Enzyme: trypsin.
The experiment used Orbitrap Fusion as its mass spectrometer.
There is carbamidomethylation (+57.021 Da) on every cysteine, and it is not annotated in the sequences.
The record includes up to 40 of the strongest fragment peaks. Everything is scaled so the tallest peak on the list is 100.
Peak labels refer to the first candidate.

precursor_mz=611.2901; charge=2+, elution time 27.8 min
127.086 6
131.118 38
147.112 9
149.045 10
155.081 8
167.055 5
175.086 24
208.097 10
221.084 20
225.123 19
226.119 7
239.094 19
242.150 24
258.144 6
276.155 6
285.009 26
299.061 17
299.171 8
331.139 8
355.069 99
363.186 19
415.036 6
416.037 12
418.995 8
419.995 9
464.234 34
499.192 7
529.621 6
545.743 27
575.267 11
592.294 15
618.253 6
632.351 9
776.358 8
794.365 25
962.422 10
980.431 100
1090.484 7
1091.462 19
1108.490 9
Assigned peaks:
147.112	y1 +K
276.155	y2 +E
363.186	y3 +S
464.234	y4 +T
592.294	y5 +Q
794.365	y6 +W(ox)
980.431	y8 +GE
1108.490	y9 +Q
242.150	b2 +IQ
299.171	b3 +G
258.144	y2-H2O
575.267	y5-NH3
776.358	y6-H2O
962.422	y8-H2O
1090.484	y9-H2O
1091.462	y9-NH3
545.743	y9-H2O^2
225.123	b2-NH3
331.139	int W(ox)Q
Assignment: IQGEW(ox)QTSEK
P(correct): 90%
Chemical formula: C52H80N14O20
Theoretical neutral mass: 1220.5673 Da
Bond coverage: 9 of 9
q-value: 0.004
Precursor neutral mass: 1220.566 Da
Order taken from the database: none